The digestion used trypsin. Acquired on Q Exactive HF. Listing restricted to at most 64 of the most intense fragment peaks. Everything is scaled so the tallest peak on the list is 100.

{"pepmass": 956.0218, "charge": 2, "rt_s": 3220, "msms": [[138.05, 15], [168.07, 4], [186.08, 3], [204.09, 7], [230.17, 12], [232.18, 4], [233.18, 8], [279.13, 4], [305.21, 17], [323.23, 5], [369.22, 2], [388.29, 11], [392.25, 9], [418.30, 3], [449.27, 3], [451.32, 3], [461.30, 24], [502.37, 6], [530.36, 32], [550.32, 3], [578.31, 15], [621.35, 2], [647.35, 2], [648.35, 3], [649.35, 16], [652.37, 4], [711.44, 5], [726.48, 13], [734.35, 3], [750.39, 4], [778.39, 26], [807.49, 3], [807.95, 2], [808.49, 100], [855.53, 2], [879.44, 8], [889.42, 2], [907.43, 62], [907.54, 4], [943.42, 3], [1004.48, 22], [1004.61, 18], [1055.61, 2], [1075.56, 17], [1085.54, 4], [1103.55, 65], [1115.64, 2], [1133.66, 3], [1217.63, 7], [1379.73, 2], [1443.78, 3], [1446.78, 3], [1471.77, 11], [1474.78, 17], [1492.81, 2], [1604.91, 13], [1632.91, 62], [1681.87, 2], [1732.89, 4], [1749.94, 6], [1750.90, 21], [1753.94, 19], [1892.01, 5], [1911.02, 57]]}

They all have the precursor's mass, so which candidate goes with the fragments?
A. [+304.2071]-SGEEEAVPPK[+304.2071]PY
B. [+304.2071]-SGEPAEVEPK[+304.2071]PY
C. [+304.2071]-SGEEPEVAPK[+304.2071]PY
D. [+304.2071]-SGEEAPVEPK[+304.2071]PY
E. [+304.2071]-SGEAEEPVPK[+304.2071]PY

Answer: E
Series b and y, matched ions: 10 for A, 8 for B, 8 for C, 10 for D and 14 for E.

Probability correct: 99%
Fragment assignments:
279.13: y2
305.21: intact tag
392.25: b1
449.27: b2
502.37: internal PK[+304.2071]-CO
530.36: internal PK[+304.2071]
550.32: a3
578.31: b3
621.35: a4
649.35: b4
711.44: y3
726.48: internal PVPK[+304.2071]
750.39: a5
778.39: b5
807.95: b10-H2O++
808.49: y4
879.44: a6
889.42: b6-H2O
907.43: b6
1004.48: b7
1004.61: y6
1075.56: a8
1085.54: b8-H2O
1103.55: b8
1115.64: y7-H2O
1133.66: y7
1604.91: a10
1632.91: b10